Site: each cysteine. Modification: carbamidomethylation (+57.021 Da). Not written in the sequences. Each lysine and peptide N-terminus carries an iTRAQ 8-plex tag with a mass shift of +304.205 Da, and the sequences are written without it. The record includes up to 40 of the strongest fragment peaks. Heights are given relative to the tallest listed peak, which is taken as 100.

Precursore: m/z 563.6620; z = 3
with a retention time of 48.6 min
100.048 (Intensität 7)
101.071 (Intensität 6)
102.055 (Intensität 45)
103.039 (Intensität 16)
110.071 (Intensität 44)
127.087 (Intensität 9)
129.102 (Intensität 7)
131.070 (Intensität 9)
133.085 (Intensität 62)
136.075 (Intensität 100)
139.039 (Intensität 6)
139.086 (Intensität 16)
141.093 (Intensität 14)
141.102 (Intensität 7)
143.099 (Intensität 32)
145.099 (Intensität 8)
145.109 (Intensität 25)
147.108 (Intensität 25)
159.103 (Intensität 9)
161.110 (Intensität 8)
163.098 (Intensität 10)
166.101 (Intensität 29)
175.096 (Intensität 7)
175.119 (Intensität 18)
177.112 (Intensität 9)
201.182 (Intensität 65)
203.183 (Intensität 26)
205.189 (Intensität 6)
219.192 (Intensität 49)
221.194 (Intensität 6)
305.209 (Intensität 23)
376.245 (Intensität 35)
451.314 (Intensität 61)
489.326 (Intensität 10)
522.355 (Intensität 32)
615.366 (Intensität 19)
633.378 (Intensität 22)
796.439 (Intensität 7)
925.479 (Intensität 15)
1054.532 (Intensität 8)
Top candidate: ALGSYEELAK
Conf.: very high, 99%
Modifications: only the fixed ones
Elemental formula: C62[13C]14H125N17[15N]2O23
Calculated mass: 1687.9606 Da
Mass error: +2.1 ppm
Bond coverage: 8 of 9
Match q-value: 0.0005
Species: Drosophila melanogaster
Neutral mass: 1687.964 Da
Peaks accounted for: {"imm. E": 102.06, "imm. Y": 136.08, "tag ion": 305.21, "b1": 376.25, "y1": 451.31, "b2": 489.33, "y2": 522.36, "b4-H2O": 615.37, "b4": 633.38, "b5": 796.44, "b6": 925.48, "b7": 1054.53}

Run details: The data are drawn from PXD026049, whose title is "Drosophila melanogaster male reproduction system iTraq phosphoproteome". The analysed material came from Drosophila melanogaster. Sample details: material: male reproductive system (testis, accessory gland, ejaculatory duct, ejaculatory bulb); extract: TiO2 phosphopeptide enrichment; mixed conditions: Wolbachia wMel-infected and uninfected males, 3 replicates each. Cleaved with trypsin. Instrument and fragmentation method: Q Exactive HF, HCD.